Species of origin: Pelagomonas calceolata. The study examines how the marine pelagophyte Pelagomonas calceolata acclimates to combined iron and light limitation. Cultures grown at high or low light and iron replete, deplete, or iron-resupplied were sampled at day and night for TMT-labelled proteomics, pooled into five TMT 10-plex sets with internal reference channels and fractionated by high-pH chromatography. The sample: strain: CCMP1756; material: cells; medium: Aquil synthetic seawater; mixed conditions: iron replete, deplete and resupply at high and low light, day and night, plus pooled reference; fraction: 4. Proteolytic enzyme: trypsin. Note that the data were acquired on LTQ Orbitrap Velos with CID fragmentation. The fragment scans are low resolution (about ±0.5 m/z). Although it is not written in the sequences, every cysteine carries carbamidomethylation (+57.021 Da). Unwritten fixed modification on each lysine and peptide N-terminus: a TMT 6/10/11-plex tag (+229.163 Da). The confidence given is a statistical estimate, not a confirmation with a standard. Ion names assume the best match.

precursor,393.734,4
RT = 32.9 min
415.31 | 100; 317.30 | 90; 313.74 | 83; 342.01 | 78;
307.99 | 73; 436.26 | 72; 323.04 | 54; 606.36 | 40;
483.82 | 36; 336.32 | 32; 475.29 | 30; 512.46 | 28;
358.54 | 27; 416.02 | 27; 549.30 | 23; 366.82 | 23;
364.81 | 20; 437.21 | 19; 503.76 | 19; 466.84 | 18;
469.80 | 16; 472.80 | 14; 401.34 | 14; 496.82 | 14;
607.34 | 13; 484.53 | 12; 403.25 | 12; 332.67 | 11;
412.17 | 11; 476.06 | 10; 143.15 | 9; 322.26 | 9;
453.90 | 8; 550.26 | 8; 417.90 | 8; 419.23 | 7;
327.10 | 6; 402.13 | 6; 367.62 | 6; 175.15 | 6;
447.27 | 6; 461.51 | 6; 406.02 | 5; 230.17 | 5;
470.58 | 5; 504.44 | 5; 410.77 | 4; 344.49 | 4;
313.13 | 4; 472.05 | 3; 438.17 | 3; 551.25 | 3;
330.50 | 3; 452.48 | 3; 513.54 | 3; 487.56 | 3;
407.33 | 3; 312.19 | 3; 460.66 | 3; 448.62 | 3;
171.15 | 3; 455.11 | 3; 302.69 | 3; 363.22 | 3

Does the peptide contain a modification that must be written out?
Nope.

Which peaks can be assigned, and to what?
ion	m/z
y1 +R	175.15
y2 +F	322.26
y3 +N	436.26
y4 +I	549.30
y5 +G	606.36
b3(2+) +QKN	415.31
b4(2+) +H	483.82
b4(3+)	323.04
b5(2+) +G	512.46
b5(3+)	342.01
b8(3+) +INF	466.84
y3 M+1	437.21
y4 M+1	550.26
y5 M+1	607.34

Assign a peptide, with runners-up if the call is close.
QKNHGINFR
Chance of being right: 0.99

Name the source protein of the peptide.
Ribulose bisphosphate carboxylase large chain (PCAL00307_LOCUS749, A0A7S3ZJL7), residues 307 to 315; it is shared, with other genes numbering 1.

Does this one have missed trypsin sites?
Total missed: 1 (after K2).

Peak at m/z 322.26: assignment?
The ion observed at m/z 322.26 is y2. It represents the last 2 residues (FR), charge 1+.